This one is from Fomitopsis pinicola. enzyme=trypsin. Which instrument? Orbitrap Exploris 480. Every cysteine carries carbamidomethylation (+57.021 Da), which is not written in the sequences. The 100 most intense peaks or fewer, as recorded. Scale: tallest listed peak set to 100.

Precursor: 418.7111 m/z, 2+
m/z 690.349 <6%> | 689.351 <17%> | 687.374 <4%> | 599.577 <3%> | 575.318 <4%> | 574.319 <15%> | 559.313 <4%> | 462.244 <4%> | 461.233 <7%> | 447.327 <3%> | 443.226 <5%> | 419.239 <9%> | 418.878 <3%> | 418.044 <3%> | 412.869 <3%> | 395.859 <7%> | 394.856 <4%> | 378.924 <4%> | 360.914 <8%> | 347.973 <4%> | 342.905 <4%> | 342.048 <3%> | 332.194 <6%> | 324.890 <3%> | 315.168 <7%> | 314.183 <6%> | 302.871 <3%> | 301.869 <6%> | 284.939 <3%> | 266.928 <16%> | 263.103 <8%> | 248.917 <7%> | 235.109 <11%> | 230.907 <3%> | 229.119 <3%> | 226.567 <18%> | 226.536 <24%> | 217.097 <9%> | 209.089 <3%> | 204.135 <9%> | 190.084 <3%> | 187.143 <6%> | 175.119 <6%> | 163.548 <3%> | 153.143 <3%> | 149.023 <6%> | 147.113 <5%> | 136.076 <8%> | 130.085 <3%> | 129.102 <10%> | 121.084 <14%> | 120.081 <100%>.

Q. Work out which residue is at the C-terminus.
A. It is lysine (K).

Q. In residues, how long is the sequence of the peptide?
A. Residues: 7.

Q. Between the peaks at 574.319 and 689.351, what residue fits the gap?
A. The observed gap, 115.032, agrees with the residue mass of aspartate (D), 115.027.

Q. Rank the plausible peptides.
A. FDLEQGK [99%]

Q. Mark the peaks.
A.
120.08 → F immonium
689.35 → y6
574.32 → y5
121.08 → F immonium isotope
235.11 → a2
129.10 → y1-H2O
204.14 → y2
263.10 → b2
315.17 → y3-NH3
461.23 → y4
332.19 → y3
314.18 → y3-H2O
690.35 → y6 isotope
147.11 → y1
443.23 → y4-H2O
575.32 → y5 isotope
130.09 → y1-NH3
229.12 → int DL